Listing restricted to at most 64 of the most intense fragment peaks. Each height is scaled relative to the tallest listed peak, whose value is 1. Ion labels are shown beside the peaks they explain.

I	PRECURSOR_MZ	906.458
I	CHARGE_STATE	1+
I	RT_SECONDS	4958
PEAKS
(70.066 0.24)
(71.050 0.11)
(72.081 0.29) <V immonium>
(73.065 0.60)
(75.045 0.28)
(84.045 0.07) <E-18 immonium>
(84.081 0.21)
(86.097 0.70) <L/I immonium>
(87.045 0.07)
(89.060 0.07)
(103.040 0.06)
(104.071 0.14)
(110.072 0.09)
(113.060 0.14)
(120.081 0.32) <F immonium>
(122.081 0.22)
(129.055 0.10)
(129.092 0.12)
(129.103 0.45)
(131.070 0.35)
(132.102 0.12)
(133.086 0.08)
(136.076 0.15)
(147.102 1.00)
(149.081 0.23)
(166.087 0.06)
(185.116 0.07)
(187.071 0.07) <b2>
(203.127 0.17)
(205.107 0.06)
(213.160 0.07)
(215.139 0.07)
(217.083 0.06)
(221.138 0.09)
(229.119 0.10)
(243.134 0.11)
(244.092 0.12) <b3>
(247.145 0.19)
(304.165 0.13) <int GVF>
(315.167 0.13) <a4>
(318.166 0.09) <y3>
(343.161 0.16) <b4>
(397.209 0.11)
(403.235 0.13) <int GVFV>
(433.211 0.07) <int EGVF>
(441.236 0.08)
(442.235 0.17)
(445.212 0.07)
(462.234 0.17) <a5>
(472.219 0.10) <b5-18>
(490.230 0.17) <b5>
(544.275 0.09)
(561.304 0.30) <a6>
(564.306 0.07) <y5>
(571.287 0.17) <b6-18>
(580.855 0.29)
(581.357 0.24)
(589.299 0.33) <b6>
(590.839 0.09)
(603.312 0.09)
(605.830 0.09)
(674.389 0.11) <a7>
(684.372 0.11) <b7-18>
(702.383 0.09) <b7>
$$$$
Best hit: GEGVFVIDA
Estimated confidence: very high
Mods: none
Molecular formula: C41H63N9O14
Share of listed intensity explained: 35%
Backbone bonds with an ion: 6 of 8
Precursor neutral mass: 905.451 Da

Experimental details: Source organism: Homo sapiens. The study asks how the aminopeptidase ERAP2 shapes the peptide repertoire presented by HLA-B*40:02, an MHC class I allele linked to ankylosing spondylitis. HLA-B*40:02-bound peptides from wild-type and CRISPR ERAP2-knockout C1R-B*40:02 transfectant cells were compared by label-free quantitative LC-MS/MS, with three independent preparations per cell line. Sample conditions: strain: HMy2.C1R transfected with HLA-B*40:02; material: B lymphoblastoid cells; extract: HLA class I-bound peptides (W6/32 immunoaffinity, acid elution). The analysis was done without digesting the sample with a protease. Fragment spectra were generated by HCD and measured on Q Exactive.